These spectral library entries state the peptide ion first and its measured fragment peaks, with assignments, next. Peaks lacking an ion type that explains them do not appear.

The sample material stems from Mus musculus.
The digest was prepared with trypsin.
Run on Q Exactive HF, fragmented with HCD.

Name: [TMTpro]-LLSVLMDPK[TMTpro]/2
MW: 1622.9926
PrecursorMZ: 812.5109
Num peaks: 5
531.3872 11 b2
548.3755 100 y2
618.4172 11 b3
830.5730 15 b5
1076.6406 41 b7
Match confidence: fairly confident

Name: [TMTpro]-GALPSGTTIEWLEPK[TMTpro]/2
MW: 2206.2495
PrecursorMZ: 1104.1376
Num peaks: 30
159.0921 6 immonium W
242.1138 1 int(PSG)
305.2149 10 intact tag
343.1620 2 int(PSGT)
362.2365 10 b1
405.2791 10 a2
433.2740 41 b2
444.2094 2 int(PSGTT)
451.3211 14 y1
518.3639 18 a3
546.3591 58 b3
548.3747 100 y2
557.2949 4 int(PSGTTI)
643.4120 1 b4
659.4066 17 y3-H2O
677.4173 10 y3
730.4447 8 b5
787.4650 2 b6
790.5024 5 y4
888.5143 5 b7
971.5515 6 b8-H2O
976.5819 6 y5
989.5610 10 b8
1084.6344 5 b9-H2O
1231.6895 14 b10
1389.7716 2 a11
1417.7683 7 b11
1530.8545 2 b12
1659.8885 4 b13
1661.9098 2 y12
Match confidence: confident